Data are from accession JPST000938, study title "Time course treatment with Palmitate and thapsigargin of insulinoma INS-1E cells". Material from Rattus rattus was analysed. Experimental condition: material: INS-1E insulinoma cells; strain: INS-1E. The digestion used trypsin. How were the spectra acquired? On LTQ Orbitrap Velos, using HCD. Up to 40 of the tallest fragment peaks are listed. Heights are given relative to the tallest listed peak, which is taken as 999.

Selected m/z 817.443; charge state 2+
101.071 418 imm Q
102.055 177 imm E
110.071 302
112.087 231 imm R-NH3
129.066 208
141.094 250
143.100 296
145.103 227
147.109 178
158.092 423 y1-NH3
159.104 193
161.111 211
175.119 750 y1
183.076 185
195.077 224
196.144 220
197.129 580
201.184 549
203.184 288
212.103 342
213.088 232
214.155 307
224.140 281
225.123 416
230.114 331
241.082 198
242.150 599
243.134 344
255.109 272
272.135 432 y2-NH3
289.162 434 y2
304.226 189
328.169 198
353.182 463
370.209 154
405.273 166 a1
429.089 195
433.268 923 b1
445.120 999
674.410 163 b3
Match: (itraq8)-QLQLEATQENR
Reliability: strong
Formula: C61[13C]7H116N21[15N]O24; Backbone bonds with an ion: 4 of 10; Source protein: Rho guanine nucleotide exchange factor 5 (Arhgef5, E9PT59); Protein positions: 204-214; Stretches of unproven order: L2-Q3, L4-E9